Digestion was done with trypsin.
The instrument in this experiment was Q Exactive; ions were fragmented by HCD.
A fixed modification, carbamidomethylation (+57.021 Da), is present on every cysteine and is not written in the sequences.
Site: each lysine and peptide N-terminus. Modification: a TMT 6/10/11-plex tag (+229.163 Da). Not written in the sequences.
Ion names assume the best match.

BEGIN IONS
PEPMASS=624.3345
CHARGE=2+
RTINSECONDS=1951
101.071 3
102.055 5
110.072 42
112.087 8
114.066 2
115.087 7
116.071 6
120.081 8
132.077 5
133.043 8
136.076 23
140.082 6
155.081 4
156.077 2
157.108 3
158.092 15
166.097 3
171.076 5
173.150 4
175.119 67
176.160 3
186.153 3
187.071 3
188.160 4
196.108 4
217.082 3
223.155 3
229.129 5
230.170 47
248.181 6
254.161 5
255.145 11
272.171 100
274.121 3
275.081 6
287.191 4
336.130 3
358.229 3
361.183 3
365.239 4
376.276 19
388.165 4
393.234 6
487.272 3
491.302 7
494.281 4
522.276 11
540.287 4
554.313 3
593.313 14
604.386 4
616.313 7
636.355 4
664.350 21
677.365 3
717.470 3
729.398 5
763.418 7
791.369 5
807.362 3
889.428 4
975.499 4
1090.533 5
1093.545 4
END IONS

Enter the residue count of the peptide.
Number of residues: 8.

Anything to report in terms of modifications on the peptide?
No, nothing to report.

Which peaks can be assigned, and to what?
175.119 [y1], 230.170 [whole tag], 158.092 [y1-NH3], 133.043 [Imm-C(cam)], 112.087 [Imm-R-NH3], 616.313 [b3], 729.398 [b4], 229.129 [y2-NH3], 102.055 [Imm-E], 889.428 [b5], 358.229 [b1], 101.071 [Imm-Q], 157.108 [y1-H2O], 487.272 [b2]

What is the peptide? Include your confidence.
1. QEELCLAR (85%)
2. YEAAVPDPR with an M+1 precursor (5%)
The evidence is split between these peptides.

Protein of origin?
Retinol-binding protein 4 (RBP4, P02753), residues 174 to 181.

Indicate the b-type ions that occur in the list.
b1, b2, b3, b4 and b5.

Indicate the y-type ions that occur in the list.
y1.

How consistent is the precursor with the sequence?
The calculated m/z comes out at 624.3344, for an error of +0.1 ppm.